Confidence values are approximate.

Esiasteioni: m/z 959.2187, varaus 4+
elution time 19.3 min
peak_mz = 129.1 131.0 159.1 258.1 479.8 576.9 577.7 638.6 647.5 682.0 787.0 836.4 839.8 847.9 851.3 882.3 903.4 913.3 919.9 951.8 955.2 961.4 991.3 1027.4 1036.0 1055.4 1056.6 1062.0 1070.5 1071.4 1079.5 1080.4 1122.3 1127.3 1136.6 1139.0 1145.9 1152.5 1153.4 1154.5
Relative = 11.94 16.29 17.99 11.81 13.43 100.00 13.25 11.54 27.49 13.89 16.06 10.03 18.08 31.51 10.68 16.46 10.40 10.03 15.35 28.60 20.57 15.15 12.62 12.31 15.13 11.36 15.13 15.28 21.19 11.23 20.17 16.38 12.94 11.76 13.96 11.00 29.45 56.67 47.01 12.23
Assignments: 129.1: y(1)-H2O; 131.0: a(2); 159.1: b(2); 258.1: y(2)-NH3; 479.8: y(8)(2+); 576.9: y(10)(2+); 638.6: b(19)(3+) or b(13)-H2O(2+); 647.5: b(13)(2+); 682.0: y(12)(2+); 847.9: y(24)(3+); 882.3: y(16)(2+); 961.4: y(18)(2+); 1036.0: b(21)(2+); 1055.4: y(9) or y(20)(2+); 1070.5: b(22)-H2O(2+); 1079.5: b(11) or b(22)(2+); 1152.5: y(10); 1153.4: y(10) M+1
Proposed peptides:
1. SASSSSANLHHLTPC(+57.02)SSTSSASISNPLPPHAYALQQK | 90%
Mods: carbamidomethylation on C15; Mass error: +0.5 ppm; Intensity explained: 58%; Cleavages seen: 7 of 36; Organism: Drosophila melanogaster; Precursor neutral mass: 3832.846 Da

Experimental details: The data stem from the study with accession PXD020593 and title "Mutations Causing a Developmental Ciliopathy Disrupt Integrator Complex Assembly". Species listed for the study: Drosophila melanogaster and Homo sapiens. Conditions of this sample: strain: S2. Protein cleavage by trypsin. Data were collected on Orbitrap Fusion. The fragment scans are low resolution (about ±0.5 m/z).